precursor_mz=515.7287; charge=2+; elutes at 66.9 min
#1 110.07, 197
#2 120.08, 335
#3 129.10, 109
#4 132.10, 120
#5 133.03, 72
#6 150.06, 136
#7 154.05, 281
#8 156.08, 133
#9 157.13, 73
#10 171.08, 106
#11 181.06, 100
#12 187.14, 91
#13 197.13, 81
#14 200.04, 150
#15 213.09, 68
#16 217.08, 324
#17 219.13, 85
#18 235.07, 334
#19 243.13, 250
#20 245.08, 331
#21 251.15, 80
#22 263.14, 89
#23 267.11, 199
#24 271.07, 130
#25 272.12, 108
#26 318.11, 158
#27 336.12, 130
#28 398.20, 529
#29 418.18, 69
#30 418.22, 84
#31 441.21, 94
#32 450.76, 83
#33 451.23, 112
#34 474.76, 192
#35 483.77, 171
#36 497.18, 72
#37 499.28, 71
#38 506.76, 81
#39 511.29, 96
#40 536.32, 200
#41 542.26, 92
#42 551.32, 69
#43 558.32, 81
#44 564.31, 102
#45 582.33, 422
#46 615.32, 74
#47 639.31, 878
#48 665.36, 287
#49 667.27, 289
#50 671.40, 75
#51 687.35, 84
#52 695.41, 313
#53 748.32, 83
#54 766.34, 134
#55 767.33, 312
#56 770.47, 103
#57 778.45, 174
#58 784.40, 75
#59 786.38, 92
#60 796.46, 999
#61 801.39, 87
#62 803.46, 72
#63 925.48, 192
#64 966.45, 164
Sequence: DEFPDLSAH (confidence 99%)
Modified residues: none
Molecular formula: C45H63N11O17
Monoisotopic mass: 1029.4403 Da
Precursor mass error: +2.4 ppm
Explained intensity: 21%
Backbone bonds with an ion: 4 of 8
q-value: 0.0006
Species: Homo sapiens
Fragment assignments: 110.07 [immonium H]; 120.08 [immonium F]; 156.08 [y1+]; 217.08 [a2+]; 245.08 [b2+]; 542.26 [y5+]; 639.31 [y6+]; 786.38 [y7+]
Probably mixed in: SM[Oxidation]TLAIHEI (2+, m/z 515.77): 132.10 [y1+]; 235.07 [b2+]; 336.12 [b3+]; 398.20 [y3+]; 511.29 [y4+]; 582.33 [y5+]; 695.41 [y6+]; 796.46 [y7+]

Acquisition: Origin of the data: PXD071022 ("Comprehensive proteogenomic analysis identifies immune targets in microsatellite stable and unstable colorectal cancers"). The analysed material came from Homo sapiens. Keep in mind that nobody digested this sample with a protease before measuring it. MS used: Orbitrap Ascend.